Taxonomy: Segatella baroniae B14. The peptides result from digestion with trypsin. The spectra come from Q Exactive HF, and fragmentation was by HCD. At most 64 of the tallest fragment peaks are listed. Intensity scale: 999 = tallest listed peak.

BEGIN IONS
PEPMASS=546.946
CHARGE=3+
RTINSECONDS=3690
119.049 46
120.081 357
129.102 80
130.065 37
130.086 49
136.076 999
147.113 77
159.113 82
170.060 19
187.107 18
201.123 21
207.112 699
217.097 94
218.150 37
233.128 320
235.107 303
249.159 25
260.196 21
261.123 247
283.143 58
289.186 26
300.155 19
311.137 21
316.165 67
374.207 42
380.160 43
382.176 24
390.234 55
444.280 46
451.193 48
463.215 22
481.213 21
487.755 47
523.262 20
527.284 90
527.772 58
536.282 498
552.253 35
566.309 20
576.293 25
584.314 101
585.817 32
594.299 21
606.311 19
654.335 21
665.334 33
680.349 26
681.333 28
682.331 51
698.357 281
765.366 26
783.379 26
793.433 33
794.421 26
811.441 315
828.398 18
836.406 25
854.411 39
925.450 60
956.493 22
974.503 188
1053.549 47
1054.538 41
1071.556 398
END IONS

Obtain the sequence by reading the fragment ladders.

Precursor record: m/z 546.946 | charge 3+ | neutral mass 1637.816 Da.

Start at 19.018 (water plus a proton) and follow the y series from the C-terminus:
y1 147.113: +128.095 = K
y2 218.150: +71.037 = A
y3 289.186: +71.036 = A
y4 390.234: +101.048 = T
y6 584.314: +194.080 = possibly G + H
y7 698.357: +114.043 = N
y8 811.441: +113.084 = L/I
y9 974.503: +163.062 = Y
y10 1071.556: +97.053 = P
How far from the last y ion to MH+? 567.27 = an unassigned stretch

Start at 1.007 (a proton) and follow the b series from the N-terminus:
b2 235.107: +234.100 = possibly A + Y, or F + S, or H + P
b3 382.176: +147.069 = F
b? 665.334: +283.158 = an unassigned stretch
b? 828.398: +163.064 = Y

b 382.176 plus y 1071.556 differs from the neutral mass plus two protons by 186.10 = possibly W, or S + V

These steps get as far as [234.100 Da]F[186.10 Da]PYLN[194.080 Da]TAAK, leaving the gaps open. L stands for leucine or isoleucine, which have the same mass.

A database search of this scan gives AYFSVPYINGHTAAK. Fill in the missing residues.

234.100: AY, 234.100 by calculation
186.10: SV, 186.100 by calculation
194.080: GH, 194.080 by calculation
The peptide's calculated mass is 1637.820 Da.

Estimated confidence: very strong, 99%
Marked peaks:
- y1, 147.11
- y2, 218.15
- y3, 289.19
- y4, 390.23
- y6, 584.31
- y7, 698.36
- y8, 811.44
- y9, 974.50
- y9^2, 487.76
- y10, 1071.56
- y10^2, 536.28
- y11^2, 585.82
- b2, 235.11
- b3, 382.18
- b6, 665.33
- b7, 828.40
- y1-H2O, 129.10
- y1-NH3, 130.09
- y2-NH3, 201.12
- y4-NH3^2, 187.11
- y6-H2O, 566.31
- y7-H2O, 680.35
- y7-NH3, 681.33
- y8-H2O, 793.43
- y8-NH3, 794.42
- y9-H2O, 956.49
- y10-H2O, 1053.55
- y10-NH3, 1054.54
- y10-NH3^2, 527.77
- b2-H2O, 217.10
- b4-H2O, 451.19
- a2, 207.11
- int PY-CO, 233.13
- int PY, 261.12
- int YF-CO, 283.14
- int YF, 311.14
- int PYI, 374.21
- int PYINGH, 682.33
- imm(F), 120.08
- imm(Y), 136.08